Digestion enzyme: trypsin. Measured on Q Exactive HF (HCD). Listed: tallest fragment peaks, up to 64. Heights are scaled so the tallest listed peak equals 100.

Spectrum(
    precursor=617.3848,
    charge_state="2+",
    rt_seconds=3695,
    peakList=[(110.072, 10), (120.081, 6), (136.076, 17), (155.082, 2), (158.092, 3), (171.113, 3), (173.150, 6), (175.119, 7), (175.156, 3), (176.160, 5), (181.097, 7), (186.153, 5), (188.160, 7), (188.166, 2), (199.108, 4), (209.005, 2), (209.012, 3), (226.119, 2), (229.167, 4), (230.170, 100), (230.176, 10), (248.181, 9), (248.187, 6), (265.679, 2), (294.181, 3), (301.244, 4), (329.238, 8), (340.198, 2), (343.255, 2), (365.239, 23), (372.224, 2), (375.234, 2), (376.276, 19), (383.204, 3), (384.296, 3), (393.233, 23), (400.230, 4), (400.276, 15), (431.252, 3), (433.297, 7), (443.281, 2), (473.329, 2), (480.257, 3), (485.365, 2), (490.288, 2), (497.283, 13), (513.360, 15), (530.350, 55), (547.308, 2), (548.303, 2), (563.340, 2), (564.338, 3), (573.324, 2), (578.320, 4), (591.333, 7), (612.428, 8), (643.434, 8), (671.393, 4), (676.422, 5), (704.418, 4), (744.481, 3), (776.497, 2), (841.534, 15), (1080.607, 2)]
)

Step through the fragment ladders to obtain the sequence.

The precursor is at m/z 617.3848, its charge is 2+, and its neutral mass is 1232.755 Da.

y series from the C-terminal end, starting value H2O + H+ (19.018):
y1 376.276: +357.258 = K(+229.16)
y2 433.297: +57.021 = G
y3 530.350: +97.053 = P
y4 643.434: +113.084 = L/I
y5 744.481: +101.047 = T
y6 841.534: +97.053 = P
Delta (MH+ - last y): 392.23 = Y with the terminal +229.16

b-ion series, N-terminus onward, starting at 1.007 (a proton):
b1 393.233: +392.226 = Y with the terminal +229.16
b2 490.288: +97.055 = P
b3 591.333: +101.045 = T
b4 704.418: +113.085 = L/I
The last b ion falls 511.33 short of MH+ minus water, which corresponds to an open gap

Assigned peptide (+229.16)-YPTLPGK(+229.16), theoretical mass 1232.753 Da. Telling L from I takes more than these masses.

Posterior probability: 99%
Assignments: y1 376.276, y2 433.297, y3 530.350, y4 643.434, y5 744.481, y6 841.534, b1 393.233, b2 490.288, b3 591.333, b4 704.418, b3-H2O 573.324, a1 365.239, a3 563.340, a4 676.422, imm(Y) 136.076, tag ion 230.170
Further peaks fit a co-eluting peptide: (+229.16)-VALVYGQM(+15.99)NEPPGAR/3 at m/z 616.33, with y1 175.119, y4 400.230, b2 400.276, y5 497.283, b3 513.360, b4 612.428